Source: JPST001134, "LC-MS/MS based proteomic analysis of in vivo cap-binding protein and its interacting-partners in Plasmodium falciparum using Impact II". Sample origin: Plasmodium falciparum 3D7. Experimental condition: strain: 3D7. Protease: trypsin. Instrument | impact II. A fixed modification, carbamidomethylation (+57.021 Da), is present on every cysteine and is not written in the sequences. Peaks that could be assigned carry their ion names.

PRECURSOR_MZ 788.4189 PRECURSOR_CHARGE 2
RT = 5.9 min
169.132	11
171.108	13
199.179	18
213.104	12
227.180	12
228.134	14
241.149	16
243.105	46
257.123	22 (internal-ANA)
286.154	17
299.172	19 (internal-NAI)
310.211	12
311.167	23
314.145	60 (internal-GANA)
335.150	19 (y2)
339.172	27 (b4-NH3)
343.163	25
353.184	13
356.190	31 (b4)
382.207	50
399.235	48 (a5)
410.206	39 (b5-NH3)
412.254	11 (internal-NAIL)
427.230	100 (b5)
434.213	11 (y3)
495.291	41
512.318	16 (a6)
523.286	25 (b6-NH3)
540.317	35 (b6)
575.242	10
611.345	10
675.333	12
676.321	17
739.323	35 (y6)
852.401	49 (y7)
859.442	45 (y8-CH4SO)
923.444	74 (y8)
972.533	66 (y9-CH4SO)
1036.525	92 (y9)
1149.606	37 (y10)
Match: LGANAILAISM[Oxidation]AVCR
Estimated confidence: confident
Chemical formula: C66H118N20O20S2 | Monoisotopic mass: 1574.8273 Da | Mass error: -2.6 ppm | Matched intensity: 70% | Backbone bonds with an ion: 8 of 14